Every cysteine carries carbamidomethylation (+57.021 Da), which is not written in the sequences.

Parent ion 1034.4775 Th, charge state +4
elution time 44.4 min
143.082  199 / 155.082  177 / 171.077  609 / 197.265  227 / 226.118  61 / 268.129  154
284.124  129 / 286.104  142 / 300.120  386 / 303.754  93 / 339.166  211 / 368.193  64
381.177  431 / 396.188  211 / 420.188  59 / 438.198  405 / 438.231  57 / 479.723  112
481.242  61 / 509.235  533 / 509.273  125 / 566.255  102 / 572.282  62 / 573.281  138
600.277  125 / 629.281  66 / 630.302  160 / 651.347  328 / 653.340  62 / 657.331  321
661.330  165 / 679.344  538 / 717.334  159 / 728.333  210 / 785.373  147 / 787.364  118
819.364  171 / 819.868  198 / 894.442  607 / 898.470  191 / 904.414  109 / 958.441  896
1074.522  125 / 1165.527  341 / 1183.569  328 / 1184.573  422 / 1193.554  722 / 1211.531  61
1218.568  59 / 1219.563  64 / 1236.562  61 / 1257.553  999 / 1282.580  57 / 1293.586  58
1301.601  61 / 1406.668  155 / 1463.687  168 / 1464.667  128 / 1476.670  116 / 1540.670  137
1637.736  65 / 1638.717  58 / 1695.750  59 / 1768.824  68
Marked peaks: -
Best candidate: none found
Measured neutral mass: 4133.881 Da

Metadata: The sample originates from Equus caballus. Sample details: material: dental pulp of cheek tooth; extract: guanidine hydrochloride extract. The digest was prepared with trypsin. MS instrument: Q Exactive HF.